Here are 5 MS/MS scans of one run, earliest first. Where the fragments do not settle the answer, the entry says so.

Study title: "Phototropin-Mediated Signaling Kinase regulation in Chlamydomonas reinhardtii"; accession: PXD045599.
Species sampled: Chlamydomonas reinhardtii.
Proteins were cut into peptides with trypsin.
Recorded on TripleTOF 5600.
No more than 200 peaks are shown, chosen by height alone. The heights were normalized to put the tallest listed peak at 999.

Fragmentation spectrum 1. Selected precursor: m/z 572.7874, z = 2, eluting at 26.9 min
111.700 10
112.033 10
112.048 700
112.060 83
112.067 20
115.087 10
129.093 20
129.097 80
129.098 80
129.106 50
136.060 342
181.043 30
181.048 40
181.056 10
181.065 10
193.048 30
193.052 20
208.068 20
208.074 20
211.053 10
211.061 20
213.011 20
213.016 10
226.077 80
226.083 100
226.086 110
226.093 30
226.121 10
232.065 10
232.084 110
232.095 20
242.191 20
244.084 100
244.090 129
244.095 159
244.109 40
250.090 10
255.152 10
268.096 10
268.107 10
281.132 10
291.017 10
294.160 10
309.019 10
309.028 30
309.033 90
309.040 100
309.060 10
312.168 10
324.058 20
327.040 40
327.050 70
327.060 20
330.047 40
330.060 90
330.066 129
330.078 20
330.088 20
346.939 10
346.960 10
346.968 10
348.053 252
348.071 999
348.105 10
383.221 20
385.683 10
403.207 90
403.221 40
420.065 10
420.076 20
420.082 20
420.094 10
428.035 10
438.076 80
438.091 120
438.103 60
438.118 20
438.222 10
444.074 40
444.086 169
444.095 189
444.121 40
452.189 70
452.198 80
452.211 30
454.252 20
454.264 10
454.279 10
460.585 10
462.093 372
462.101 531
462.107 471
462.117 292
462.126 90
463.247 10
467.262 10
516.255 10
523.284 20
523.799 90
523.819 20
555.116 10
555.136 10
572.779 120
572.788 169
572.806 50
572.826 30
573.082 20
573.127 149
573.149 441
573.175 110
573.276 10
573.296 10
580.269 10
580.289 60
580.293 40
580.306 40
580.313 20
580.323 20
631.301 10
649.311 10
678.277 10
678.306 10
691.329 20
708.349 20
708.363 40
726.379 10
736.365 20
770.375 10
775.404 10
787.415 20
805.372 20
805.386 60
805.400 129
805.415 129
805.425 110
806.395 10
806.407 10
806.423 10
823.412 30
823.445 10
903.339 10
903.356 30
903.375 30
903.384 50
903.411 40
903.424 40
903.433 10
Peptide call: LKPQGS(ph)AAHR
Probability: 90%
Precursor mass error: +4.6 ppm | Bonds covered: 5 of 9
Interpreted peaks:
572.788: parent(2+)
805.400: y8-H3PO4
403.207: y8-H3PO4(2+)
523.799: parent-H3PO4(2+)
452.198: y8(2+)
903.384: y8
580.293: y6-H3PO4
242.191: b2
383.221: y3
454.252: y4
523.284: y5-H3PO4
691.329: b6
708.349: y7-H3PO4
467.262: y9-H3PO4(2+)
516.255: y9(2+)
678.277: y6

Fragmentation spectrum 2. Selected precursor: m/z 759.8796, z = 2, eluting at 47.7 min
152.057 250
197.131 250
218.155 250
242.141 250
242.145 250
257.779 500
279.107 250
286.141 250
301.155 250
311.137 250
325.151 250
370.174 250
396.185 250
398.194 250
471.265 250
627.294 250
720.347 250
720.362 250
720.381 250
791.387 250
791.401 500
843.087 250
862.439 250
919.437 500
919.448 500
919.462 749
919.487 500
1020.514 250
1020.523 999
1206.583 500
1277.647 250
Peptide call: AAVADATGAASSAAADAK
Probability: 90%
Precursor mass error: +8.2 ppm | Bonds covered: 7 of 17
Interpreted peaks:
919.448: y11
1206.583: y14
242.145: b3
286.141: VAD internal
720.347: y8
791.387: y9
862.439: y10
1020.514: y12

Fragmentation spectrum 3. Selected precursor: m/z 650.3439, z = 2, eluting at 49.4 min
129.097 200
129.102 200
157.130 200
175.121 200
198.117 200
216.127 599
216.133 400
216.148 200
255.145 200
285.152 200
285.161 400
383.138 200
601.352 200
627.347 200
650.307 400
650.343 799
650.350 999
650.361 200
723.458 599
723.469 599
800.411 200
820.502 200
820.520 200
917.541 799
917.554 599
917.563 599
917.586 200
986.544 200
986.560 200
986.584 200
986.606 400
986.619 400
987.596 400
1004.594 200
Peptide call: SKS(ph)PPPLPVAAR
Probability: 70%
Alternatives: S(ph)KSPPPLPVAAR, probability 20%
Interpreted peaks under the best match:
650.350: parent(2+)
723.458: y7
917.554: y9
216.133: b2
175.121: y1
285.152: b3-H3PO4
383.138: b3
601.352: parent-H3PO4(2+)
820.502: y8
986.584: y10-H3PO4

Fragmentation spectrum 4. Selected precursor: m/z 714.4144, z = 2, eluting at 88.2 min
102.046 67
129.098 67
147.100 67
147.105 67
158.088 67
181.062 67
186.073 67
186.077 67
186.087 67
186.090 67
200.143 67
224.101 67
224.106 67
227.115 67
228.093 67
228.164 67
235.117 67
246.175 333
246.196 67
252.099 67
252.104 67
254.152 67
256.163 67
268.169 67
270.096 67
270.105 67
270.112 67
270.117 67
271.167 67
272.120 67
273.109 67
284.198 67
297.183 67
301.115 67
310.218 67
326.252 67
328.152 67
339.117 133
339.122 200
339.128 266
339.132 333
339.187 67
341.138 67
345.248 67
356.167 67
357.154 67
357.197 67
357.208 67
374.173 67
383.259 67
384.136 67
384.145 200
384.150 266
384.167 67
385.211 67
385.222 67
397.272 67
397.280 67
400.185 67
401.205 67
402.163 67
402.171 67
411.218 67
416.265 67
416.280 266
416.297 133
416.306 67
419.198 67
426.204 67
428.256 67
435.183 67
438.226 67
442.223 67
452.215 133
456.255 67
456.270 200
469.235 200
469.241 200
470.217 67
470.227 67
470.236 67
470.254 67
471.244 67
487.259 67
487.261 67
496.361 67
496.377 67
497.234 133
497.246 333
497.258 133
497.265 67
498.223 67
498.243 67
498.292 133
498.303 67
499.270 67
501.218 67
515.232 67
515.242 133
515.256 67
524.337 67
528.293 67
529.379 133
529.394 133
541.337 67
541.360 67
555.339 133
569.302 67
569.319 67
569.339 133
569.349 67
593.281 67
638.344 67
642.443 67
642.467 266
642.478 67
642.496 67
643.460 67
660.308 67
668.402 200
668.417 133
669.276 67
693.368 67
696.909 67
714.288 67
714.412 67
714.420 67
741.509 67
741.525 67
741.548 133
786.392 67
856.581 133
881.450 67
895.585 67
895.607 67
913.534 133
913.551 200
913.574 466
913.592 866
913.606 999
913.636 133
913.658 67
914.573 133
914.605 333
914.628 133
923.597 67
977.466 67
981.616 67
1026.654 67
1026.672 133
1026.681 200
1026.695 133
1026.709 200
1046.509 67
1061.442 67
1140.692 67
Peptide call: ESANIGDVIIAVVK
Probability: 90%
Precursor mass error: +7.8 ppm | Bonds covered: 8 of 13
Interpreted peaks:
913.574: y9
384.150: b4-H2O
416.280: y4
642.467: y6
497.234: b5-H2O
515.242: b5
529.379: y5
1026.672: y10
270.105: b3-H2O
345.248: y3
402.163: b4
498.223: b5-NH3
669.276: b7-H2O
714.412: parent(2+)
741.525: y7
881.450: b9-H2O
1140.692: y11

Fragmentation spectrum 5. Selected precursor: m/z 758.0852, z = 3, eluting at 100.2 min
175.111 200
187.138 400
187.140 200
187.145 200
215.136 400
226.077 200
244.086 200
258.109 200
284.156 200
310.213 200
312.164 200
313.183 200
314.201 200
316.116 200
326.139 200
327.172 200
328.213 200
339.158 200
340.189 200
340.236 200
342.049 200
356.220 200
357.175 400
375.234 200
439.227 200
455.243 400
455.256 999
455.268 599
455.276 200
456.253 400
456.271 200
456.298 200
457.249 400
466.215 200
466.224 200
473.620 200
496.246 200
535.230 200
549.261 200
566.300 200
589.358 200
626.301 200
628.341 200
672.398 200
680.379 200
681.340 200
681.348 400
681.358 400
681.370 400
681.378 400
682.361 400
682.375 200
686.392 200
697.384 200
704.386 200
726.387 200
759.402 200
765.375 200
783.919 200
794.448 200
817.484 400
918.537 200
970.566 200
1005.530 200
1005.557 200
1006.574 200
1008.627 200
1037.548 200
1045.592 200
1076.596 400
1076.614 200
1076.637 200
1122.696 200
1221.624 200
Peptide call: QDLVGALAADEIASTLDLTSIR
Probability: 90%
Precursor mass error: +16.7 ppm | Bonds covered: 10 of 21
Interpreted peaks:
357.175: b3
456.253: b4
817.484: y7
1076.596: y10
226.077: b2-H2O
375.234: y3
439.227: b4-NH3
496.246: b5-NH3
566.300: b6-H2O
589.358: y5
686.392: y6-H2O
697.384: b7
704.386: y6
918.537: y8
1005.557: y9